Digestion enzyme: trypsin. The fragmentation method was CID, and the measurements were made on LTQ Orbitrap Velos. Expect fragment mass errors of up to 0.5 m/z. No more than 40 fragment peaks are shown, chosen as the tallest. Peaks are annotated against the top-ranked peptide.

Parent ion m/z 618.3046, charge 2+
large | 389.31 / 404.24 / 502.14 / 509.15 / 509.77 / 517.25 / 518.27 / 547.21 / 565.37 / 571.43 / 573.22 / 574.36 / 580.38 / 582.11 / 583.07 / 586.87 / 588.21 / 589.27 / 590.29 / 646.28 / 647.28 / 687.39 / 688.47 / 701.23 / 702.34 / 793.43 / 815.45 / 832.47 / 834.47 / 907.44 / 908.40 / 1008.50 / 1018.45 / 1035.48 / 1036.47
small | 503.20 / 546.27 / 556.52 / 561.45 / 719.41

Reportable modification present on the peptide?
None.

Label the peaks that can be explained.
y4 404.24, y5 +I 517.25, y6 +E 646.28, y7 +F 793.43, y8 +N 907.44, y9 +Q 1035.48, y9++ 518.27, b5 590.29, b6 +E 719.41, b7 +I 832.47, y9-NH3 1018.45, b5-NH3 573.22, b6-H2O 701.23, b6-NH3 702.34, b7-NH3 815.45, y6 M+1 647.28, y8 M+1 908.40, y9 M+1 1036.47

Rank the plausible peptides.
  SLQNFEIGGDR: confident, 99%

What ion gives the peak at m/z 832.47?
m/z 832.47: b7, the first 7 residues (SLQNFEI), charge 1+.